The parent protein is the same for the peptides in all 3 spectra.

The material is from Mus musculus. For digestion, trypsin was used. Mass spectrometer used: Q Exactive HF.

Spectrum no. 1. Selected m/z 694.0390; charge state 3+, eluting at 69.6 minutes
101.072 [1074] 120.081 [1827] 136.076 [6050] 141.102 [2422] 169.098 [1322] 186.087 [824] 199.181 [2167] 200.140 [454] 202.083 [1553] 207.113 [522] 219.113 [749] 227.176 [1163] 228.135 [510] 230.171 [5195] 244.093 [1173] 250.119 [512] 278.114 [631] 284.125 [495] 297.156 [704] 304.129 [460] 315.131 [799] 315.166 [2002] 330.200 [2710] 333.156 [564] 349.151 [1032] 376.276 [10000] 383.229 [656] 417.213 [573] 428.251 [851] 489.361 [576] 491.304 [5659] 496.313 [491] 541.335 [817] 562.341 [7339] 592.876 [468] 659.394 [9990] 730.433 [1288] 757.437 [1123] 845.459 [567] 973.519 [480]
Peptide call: LLSNLFANYAGADAPADK[TMT6plex]
P(correct): 0.99
Identified fragments: {"376.276": "y1", "659.394": "y4", "562.341": "y3", "136.076": "imm Y", "491.304": "y2", "230.171": "intact tag", "330.200": "y4 2+", "141.102": "int(AP-CO)", "199.181": "a2", "315.166": "int(LSN)", "120.081": "imm F", "202.083": "int(SN)", "169.098": "int(AP)", "730.433": "y5", "244.093": "int(GAD)", "227.176": "b2", "349.151": "int(ANY)", "428.251": "b4", "186.087": "int(AN)", "541.335": "b5", "315.131": "int(AGAD)", "219.113": "int(FA)", "297.156": "int(LSN-H2O)", "278.114": "int(NY)", "845.459": "y6", "333.156": "int(FAN)", "250.119": "int(NY-CO)", "228.135": "int(NL)", "284.125": "int(DAP)", "973.519": "y8", "200.140": "int(NL-CO)"}

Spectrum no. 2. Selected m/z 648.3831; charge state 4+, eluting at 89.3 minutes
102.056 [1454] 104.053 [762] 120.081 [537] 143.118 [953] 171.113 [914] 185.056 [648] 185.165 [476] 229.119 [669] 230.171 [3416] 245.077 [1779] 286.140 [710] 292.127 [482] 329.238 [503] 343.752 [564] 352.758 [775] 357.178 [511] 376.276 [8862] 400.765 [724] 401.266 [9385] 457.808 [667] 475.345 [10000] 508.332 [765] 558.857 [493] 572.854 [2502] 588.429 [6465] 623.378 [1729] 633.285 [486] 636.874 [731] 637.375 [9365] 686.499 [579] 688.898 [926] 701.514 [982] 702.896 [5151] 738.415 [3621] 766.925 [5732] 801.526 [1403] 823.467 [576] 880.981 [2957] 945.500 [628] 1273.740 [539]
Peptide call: [TMT6plex]-VK[TMT6plex]N[Deamidated]LTEEMAGLDEIIVK[TMT6plex]
P(correct): 0.99
Identified fragments: {"475.345": "y2", "401.266": "b3 2+", "637.375": "b7 2+", "376.276": "y1", "588.429": "y3", "766.925": "b10 2+", "702.896": "b8 2+", "738.415": "b9 2+", "230.171": "intact tag", "880.981": "b12 2+", "572.854": "b6 2+", "245.077": "int(DE)", "102.056": "imm E", "801.526": "b3", "701.514": "y4", "143.118": "int(GL-CO)", "171.113": "int(GL)", "508.332": "b5 2+", "104.053": "imm M", "286.140": "int(GLD)", "229.119": "int(N[Deamidated]L)", "457.808": "b4 2+", "945.500": "b13 2+", "686.499": "b2", "823.467": "b11 2+", "343.752": "b2 2+", "1273.740": "b7", "357.178": "int(AGLD)", "329.238": "b1"}

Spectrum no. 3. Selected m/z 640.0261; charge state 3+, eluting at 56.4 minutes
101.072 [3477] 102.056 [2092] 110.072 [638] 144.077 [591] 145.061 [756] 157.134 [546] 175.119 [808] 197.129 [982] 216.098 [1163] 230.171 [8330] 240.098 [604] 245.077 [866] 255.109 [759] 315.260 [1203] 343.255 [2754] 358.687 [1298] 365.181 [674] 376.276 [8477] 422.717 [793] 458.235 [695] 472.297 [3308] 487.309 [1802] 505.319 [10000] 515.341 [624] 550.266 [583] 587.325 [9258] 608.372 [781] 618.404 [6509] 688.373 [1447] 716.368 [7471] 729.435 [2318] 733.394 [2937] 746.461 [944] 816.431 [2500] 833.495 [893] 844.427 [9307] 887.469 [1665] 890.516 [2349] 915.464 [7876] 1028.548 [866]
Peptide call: [TMT6plex]-IEDEQALGSQLQ[Deamidated]K[TMT6plex]
P(correct): 0.99
Identified fragments: {"505.319": "y2", "844.427": "b5", "587.325": "b3", "376.276": "y1", "230.171": "intact tag", "915.464": "b6", "716.368": "b4", "618.404": "y3", "101.072": "imm Q", "472.297": "b2", "343.255": "b1", "816.431": "a5", "890.516": "y6", "729.435": "y4-NH3", "102.056": "imm E", "487.309": "y2-H2O", "887.469": "a6", "688.373": "a4", "315.260": "a1", "216.098": "int(SQ)", "746.461": "y4", "833.495": "y5", "245.077": "int(ED)", "1028.548": "b7", "145.061": "int(GS)"}

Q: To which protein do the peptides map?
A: Myosin-7 (Myh7, Q91Z83).